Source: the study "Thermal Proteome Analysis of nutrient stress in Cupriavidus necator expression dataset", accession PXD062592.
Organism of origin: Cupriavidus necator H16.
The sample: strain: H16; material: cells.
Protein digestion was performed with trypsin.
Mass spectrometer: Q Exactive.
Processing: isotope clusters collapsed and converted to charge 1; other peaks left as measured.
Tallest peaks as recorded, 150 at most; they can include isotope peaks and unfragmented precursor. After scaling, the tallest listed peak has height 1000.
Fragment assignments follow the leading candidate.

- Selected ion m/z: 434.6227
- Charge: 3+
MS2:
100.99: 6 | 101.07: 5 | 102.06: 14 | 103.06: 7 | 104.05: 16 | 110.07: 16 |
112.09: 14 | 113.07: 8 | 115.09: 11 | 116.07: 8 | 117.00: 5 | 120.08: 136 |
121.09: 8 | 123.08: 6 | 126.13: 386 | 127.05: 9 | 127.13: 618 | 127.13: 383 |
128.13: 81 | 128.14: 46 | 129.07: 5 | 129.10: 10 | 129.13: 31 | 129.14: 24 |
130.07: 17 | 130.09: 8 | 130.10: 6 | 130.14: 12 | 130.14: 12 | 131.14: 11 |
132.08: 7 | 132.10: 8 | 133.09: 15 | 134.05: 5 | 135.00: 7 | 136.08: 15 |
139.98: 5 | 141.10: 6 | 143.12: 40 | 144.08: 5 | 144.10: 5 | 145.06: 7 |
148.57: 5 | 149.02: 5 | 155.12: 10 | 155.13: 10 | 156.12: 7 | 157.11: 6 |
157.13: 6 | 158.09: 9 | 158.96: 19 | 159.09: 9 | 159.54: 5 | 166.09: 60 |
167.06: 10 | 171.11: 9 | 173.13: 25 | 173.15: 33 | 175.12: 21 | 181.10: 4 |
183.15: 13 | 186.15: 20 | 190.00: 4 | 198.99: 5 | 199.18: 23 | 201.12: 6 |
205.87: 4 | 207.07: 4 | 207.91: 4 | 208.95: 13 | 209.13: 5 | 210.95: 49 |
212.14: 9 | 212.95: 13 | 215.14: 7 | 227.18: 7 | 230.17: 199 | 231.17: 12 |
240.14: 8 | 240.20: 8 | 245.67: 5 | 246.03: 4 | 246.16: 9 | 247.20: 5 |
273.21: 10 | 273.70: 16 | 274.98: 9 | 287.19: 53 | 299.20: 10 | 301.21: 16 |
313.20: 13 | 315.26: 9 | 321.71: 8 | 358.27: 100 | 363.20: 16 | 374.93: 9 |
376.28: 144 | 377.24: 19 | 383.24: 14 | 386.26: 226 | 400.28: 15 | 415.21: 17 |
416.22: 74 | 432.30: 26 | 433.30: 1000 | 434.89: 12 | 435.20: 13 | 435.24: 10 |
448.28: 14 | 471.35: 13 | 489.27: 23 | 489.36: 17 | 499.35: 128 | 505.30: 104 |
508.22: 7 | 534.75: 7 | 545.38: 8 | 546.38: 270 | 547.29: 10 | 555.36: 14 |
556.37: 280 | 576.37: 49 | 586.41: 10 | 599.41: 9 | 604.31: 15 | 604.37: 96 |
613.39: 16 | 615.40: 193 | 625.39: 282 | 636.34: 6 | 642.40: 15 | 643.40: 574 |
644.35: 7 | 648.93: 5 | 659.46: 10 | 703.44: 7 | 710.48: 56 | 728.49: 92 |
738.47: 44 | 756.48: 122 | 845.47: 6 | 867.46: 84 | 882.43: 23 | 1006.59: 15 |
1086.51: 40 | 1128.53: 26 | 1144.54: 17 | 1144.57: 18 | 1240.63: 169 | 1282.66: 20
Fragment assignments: 127.13 reporter, 643.40 b5, 126.13 reporter, 127.13 reporter, 625.39 b5-H2O, 556.37 b4, 546.38 y3, 386.26 b2, 230.17 tag ion, 615.40 a5, 376.28 y1, 499.35 b3, 756.48 b6, 358.27 a2, 728.49 y5-H2O, 128.13 reporter, 287.19 b1, 128.14 reporter, 738.47 b6-H2O, 143.12 internal LG-CO, 129.13 reporter, 173.13 internal SL-CO, 129.14 reporter, 199.18 internal LL-CO, 273.70 y3 2+, 471.35 a3, 130.14 reporter, 130.14 reporter, 231.17 tag ion iso1, 131.14 reporter, 659.46 y4, 127.05 internal GS-H2O, 171.11 internal LG, 227.18 internal LL, 145.06 internal GS, 201.12 internal SL
Putative peptide: (+229.16)-GVLGSLLGK(+229.16) 0.98
PTMs: a TMT 6/10/11-plex tag on the N-terminus and a TMT 6/10/11-plex tag on K9; Elemental formula: C54[13C]8H110N12[15N]2O15; Precursor mass error: -1.6 ppm; Protein match: DUF853 domain-containing protein (H16_A0917, Q0KD58); Location: 498-506; Species: Cupriavidus necator; Residues whose order the peaks leave open: L7-G8